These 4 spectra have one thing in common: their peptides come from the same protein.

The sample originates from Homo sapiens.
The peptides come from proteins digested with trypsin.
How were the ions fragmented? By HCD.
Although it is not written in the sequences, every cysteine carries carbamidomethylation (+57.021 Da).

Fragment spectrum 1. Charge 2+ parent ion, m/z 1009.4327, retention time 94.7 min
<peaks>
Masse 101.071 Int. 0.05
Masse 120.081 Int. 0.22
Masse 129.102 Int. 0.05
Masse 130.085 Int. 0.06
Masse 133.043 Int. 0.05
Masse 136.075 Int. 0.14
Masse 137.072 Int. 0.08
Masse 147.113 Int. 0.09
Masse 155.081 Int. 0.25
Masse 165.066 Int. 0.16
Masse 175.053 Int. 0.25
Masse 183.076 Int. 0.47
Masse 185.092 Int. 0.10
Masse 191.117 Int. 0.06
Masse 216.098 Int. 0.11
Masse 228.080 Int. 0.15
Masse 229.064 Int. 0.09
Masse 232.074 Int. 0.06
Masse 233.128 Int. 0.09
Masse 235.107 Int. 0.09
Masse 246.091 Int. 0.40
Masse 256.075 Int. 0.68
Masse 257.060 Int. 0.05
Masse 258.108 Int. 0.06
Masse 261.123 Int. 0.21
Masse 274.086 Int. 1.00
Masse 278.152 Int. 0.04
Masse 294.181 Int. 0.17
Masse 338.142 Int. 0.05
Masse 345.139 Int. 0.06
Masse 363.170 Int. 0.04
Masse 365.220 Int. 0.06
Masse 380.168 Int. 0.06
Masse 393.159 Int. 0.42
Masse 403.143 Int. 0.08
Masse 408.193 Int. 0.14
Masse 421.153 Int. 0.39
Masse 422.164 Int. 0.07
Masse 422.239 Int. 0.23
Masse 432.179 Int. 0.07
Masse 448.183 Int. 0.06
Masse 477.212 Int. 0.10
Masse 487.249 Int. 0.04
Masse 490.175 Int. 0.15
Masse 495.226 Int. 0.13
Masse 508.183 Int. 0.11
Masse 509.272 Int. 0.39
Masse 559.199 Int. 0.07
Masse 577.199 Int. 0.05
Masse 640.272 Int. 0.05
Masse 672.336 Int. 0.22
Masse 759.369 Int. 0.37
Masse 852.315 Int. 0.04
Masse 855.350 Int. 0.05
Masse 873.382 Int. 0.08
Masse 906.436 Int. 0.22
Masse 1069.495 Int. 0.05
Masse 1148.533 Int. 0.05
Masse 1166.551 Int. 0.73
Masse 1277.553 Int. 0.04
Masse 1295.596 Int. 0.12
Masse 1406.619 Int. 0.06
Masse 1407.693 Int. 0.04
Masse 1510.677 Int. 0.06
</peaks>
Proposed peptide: (ac)-CAFSSQEPYFSYSGAFK (99%)
Annotation: 147.113: y1 | 294.181: y2 | 365.220: y3 | 422.239: y4 | 509.272: y5 | 672.336: y6 | 759.369: y7 | 906.436: y8 | 1069.495: y9 | 1166.551: y10 | 1295.596: y11 | 1510.677: y13 | 274.086: b2 | 421.153: b3 | 508.183: b4 | 852.315: b7 | 129.102: y1-H2O | 130.085: y1-NH3 | 1148.533: y10-H2O | 1406.619: y12-NH3 | 256.075: b2-H2O | 403.143: b3-H2O | 490.175: b4-H2O | 175.053: a1 | 246.091: a2 | 393.159: a3 | 216.098: internal SQ | 233.128: internal PY-CO | 235.107: internal FS | 258.108: internal QE | 261.123: internal PY | 345.139: internal SQE | 408.193: internal PYF | 495.226: internal PYFS | 101.071: Q immonium | 120.081: F immonium | 133.043: C(cam) immonium | 136.075: Y immonium

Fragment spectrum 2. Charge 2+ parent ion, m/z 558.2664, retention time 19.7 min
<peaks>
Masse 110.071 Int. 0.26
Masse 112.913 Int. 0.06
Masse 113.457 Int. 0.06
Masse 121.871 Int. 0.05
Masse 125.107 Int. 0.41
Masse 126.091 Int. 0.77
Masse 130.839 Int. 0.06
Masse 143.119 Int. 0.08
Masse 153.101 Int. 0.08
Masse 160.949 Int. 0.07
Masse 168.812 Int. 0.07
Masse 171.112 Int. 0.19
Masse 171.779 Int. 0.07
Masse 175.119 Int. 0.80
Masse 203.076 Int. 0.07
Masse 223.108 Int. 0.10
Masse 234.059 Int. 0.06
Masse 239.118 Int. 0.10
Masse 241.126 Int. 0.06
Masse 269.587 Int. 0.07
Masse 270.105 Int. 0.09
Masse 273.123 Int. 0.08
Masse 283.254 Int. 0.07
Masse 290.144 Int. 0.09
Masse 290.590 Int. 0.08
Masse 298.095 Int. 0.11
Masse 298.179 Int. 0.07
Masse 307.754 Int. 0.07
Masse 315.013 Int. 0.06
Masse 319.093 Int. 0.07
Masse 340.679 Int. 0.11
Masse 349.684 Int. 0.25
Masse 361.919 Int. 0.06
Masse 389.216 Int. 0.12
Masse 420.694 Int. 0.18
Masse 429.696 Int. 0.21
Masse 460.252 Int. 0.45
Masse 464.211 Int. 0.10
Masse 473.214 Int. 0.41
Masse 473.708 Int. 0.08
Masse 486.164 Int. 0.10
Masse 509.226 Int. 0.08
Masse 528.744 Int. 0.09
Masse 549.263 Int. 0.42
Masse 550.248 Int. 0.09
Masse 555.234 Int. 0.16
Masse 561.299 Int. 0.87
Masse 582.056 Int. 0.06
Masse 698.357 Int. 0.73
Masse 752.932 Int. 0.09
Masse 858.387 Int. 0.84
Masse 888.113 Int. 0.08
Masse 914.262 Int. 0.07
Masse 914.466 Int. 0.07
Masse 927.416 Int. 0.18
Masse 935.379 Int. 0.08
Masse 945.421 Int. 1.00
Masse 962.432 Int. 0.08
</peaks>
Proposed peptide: (ac)-KSCHTAVDR (99%)
Annotation: 175.119: y1 | 290.144: y2 | 389.216: y3 | 460.252: y4 | 561.299: y5 | 698.357: y6 | 349.684: y6++ | 858.387: y7 | 429.696: y7++ | 945.421: y8 | 473.214: y8++ | 171.112: b1 | 555.234: b4 | 273.123: y2-NH3 | 340.679: y6-H2O++ | 420.694: y7-H2O++ | 927.416: y8-H2O | 464.211: y8-H2O++ | 143.119: a1 | 549.263: precursor-H2O++ | 298.095: internal CH | 110.071: H immonium

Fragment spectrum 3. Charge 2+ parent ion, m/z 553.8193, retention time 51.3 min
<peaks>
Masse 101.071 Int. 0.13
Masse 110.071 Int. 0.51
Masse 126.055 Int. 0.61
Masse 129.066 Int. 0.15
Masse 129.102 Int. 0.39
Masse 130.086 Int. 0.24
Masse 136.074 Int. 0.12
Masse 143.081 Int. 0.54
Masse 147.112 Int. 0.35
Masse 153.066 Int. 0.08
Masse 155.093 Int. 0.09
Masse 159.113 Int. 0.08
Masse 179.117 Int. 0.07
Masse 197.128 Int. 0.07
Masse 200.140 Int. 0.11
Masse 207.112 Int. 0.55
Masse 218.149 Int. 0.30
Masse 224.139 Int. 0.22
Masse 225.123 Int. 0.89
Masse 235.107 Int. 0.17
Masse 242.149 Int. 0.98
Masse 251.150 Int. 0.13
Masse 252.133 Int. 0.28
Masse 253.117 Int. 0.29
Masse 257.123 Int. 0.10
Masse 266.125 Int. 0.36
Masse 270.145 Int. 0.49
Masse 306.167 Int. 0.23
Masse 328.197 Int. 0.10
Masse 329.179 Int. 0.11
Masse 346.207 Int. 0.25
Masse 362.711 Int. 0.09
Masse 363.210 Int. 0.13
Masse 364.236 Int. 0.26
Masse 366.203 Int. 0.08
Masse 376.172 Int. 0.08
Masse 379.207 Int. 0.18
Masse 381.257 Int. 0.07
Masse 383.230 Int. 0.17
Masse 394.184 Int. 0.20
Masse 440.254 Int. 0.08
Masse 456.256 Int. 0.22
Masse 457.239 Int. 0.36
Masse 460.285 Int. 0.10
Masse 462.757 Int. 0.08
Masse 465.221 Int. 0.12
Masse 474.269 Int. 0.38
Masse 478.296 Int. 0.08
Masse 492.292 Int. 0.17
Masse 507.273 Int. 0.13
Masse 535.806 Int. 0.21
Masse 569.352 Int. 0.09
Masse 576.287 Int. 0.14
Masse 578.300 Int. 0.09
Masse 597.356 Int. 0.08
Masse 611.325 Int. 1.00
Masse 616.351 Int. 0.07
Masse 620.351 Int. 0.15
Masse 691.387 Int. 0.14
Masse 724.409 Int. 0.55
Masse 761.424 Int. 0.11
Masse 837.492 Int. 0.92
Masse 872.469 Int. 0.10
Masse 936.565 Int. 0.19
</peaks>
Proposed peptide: (ac)-QVLLHQQAK (99%)
Annotation: 147.112: y1 | 218.149: y2 | 346.207: y3 | 474.269: y4 | 611.325: y5 | 306.167: y5++ | 724.409: y6 | 362.711: y6++ | 837.492: y7 | 936.565: y8 | 270.145: b2 | 383.230: b3 | 761.424: b6 | 129.102: y1-H2O | 130.086: y1-NH3 | 200.140: y2-H2O | 328.197: y3-H2O | 329.179: y3-NH3 | 456.256: y4-H2O | 457.239: y4-NH3 | 252.133: b2-H2O | 253.117: b2-NH3 | 366.203: b3-NH3 | 478.296: b4-H2O | 616.351: b5-NH3 | 872.469: b7-NH3 | 143.081: a1 | 242.149: a2 | 251.150: internal LH | 257.123: internal QQ | 266.125: internal HQ | 364.236: internal LLH | 379.207: internal LHQ | 394.184: internal HQQ | 465.221: internal HQQA | 492.292: internal LLHQ | 101.071: Q immonium | 110.071: H immonium

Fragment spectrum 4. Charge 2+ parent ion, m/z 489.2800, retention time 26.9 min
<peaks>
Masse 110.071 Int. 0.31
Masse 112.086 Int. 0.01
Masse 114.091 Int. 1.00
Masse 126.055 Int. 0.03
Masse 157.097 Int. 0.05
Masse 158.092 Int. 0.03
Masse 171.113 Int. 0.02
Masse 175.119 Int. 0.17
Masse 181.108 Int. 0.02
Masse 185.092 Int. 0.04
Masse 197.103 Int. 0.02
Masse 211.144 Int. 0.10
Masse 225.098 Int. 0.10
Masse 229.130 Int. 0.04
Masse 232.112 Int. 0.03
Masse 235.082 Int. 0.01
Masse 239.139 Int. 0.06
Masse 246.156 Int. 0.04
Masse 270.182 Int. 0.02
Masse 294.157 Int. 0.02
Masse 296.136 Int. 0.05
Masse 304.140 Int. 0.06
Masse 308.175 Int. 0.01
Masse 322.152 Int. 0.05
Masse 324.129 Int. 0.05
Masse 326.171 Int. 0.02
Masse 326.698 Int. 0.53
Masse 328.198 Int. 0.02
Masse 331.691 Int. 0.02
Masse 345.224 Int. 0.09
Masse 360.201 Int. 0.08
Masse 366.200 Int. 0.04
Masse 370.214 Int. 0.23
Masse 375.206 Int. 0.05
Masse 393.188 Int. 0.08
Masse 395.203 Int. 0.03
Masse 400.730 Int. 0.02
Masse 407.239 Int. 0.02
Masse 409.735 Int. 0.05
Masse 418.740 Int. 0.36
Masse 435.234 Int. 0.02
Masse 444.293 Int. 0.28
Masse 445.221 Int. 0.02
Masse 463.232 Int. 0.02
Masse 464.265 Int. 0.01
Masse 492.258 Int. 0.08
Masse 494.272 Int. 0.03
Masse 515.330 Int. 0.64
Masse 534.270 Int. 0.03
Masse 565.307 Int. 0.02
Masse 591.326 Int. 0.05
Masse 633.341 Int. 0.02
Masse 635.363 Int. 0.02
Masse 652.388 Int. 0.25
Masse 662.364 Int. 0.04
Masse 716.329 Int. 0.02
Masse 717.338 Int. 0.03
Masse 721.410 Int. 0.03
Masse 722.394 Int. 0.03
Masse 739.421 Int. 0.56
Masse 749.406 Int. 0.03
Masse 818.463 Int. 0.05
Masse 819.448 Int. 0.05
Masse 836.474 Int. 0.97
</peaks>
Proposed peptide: (ac)-VPSHAVVAR (99%)
Annotation: 175.119: y1 | 246.156: y2 | 345.224: y3 | 444.293: y4 | 515.330: y5 | 652.388: y6 | 326.698: y6++ | 739.421: y7 | 370.214: y7++ | 836.474: y8 | 418.740: y8++ | 239.139: b2 | 326.171: b3 | 463.232: b4 | 534.270: b5 | 633.341: b6 | 158.092: y1-NH3 | 229.130: y2-NH3 | 328.198: y3-NH3 | 635.363: y6-NH3 | 721.410: y7-H2O | 722.394: y7-NH3 | 818.463: y8-H2O | 819.448: y8-NH3 | 409.735: y8-H2O++ | 445.221: b4-H2O | 114.091: a1 | 211.144: a2 | 435.234: a4 | 157.097: internal PS-CO | 171.113: internal AV | 185.092: internal PS | 197.103: internal SH-CO | 225.098: internal SH | 270.182: internal AVV | 296.136: internal SHA | 304.140: internal PSH-H2O | 322.152: internal PSH | 393.188: internal PSHA | 395.203: internal SHAV | 407.239: internal HAVV | 492.258: internal PSHAV | 591.326: internal PSHAVV | 110.071: H immonium | 112.086: R-NH3 immonium

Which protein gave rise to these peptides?
Lactotransferrin (LTF, P02788).

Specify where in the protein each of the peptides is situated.
CAFSSQEPYFSYSGAFK (200-216), VPSHAVVAR (269-277), KSCHTAVDR (476-484), QVLLHQQAK (630-638).

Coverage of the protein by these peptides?
The covered part amounts to 44 of 710 residues (6%).